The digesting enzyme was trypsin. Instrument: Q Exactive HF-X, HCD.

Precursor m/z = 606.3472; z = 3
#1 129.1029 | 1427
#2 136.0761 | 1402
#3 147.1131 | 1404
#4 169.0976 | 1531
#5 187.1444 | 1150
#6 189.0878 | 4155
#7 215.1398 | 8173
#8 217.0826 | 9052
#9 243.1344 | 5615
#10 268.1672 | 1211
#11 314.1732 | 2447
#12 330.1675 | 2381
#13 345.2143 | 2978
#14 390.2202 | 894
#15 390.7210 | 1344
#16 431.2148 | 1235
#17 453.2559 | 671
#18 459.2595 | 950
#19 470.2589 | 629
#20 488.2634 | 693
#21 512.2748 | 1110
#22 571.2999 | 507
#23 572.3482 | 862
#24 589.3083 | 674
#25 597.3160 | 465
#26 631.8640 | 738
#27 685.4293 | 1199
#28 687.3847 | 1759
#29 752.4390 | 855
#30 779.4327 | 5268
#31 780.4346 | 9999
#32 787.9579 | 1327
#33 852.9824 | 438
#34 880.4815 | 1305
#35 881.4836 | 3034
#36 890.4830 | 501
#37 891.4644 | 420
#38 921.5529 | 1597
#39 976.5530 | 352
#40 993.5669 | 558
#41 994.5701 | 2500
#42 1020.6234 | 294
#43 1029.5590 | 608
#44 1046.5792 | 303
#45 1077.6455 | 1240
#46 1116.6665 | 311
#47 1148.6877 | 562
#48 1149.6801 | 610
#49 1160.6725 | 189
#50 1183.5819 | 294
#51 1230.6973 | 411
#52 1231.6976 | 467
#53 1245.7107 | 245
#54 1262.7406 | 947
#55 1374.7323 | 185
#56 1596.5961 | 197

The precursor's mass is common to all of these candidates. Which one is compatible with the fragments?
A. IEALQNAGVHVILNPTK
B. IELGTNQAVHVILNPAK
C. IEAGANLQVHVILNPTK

The answer is A, IEALQNAGVHVILNPTK. Matched ions (b and y): 16 for A, 3 for B and 13 for C.

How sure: high
What each peak is: y1-H2O at 129.10 | y1 at 147.11 | a2 at 215.14 | b2 at 243.13 | b3 at 314.17 | y3 at 345.21 | y4 at 459.26 | y5 at 572.35 | y12++ at 631.86 | y6 at 685.43 | y13-NH3++ at 687.38 | y14++ at 752.44 | y15-NH3++ at 779.43 | y15++ at 787.96 | y8 at 921.55 | y9 at 1020.62 | y10 at 1077.65 | y11 at 1148.69 | b12 at 1245.71 | y12 at 1262.74